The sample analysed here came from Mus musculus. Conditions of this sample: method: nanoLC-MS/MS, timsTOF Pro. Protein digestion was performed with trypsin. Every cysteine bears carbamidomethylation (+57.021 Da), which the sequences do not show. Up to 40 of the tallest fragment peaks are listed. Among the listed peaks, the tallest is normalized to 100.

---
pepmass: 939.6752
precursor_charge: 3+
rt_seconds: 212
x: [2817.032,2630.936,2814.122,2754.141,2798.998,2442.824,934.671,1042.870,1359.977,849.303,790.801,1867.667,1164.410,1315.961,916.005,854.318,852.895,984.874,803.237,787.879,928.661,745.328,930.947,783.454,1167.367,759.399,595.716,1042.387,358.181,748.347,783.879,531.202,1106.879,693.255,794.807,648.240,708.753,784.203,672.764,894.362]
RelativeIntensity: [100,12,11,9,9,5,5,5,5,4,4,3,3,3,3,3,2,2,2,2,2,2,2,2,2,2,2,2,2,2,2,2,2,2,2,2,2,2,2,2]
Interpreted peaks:
ion	m/z
y9^2	531.202
y10^2	595.716
b8	849.303
y15^2	854.318
y17^2	984.874
y18^2	1042.387
y19^2	1106.879
y20^2	1164.410
y23^2	1315.961
y16	1867.667
y21	2442.824
y23	2630.936
Peptide call: VSSTDDEDTCQAGCTEDDETSHSDR, highly likely, 90%
Chemical formula: C104H161N33O55S2 | Calculated monoisotopic mass: 2816.0257 Da | Precursor mass error: -7.8 ppm | Share of listed intensity explained: 19% | Bonds covered: 10 of 24 | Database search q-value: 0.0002 | Protein match: Testis-specific protein TSX (Tsx, P70675) | Protein positions: 72-96 | Species: Mus musculus | Residues the ladder does not order: V1-S2, S3-T4, Q11-T15, D17-R25